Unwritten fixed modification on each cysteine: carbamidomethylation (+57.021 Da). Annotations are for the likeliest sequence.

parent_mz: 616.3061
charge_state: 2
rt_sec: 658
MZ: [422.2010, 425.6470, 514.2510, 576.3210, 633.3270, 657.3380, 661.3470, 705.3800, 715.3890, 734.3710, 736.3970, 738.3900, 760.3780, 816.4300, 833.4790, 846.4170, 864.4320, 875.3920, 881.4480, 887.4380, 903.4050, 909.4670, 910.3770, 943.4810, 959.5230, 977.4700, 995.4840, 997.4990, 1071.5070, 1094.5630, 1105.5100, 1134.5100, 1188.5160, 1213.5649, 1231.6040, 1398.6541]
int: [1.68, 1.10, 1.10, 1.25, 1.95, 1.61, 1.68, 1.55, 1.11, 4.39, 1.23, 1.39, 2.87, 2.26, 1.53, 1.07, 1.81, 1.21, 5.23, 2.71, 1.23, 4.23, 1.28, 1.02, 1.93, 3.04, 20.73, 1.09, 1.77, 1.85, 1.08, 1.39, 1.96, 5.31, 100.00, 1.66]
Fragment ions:
ion	m/z
y6	576.3210
y7	633.3270
y8	734.3710
y9	881.4480
y10	995.4840
y11	1094.5630
y9-NH3	864.4320
y10-H2O	977.4700
Sequences that fit:
- HVNFTGSTGVGR - 99%
Modifications: none | Chemical formula: C52H82N18O17 | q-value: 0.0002 | Protein match: Aldehyde dehydrogenase domain-containing protein (PDIGIT_LOCUS7924, A0A9W4UF56) | Position in protein: 225-236 | Protein's organism: Periconia digitata | Stretches of unproven order: S7-R12

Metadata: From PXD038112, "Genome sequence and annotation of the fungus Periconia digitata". The material is from Periconia digitata. Sample conditions: strain: Y3 (CNCM I-4278); material: mycelium. The peptides result from digestion with trypsin. What were the spectra measured on? timsTOF Pro.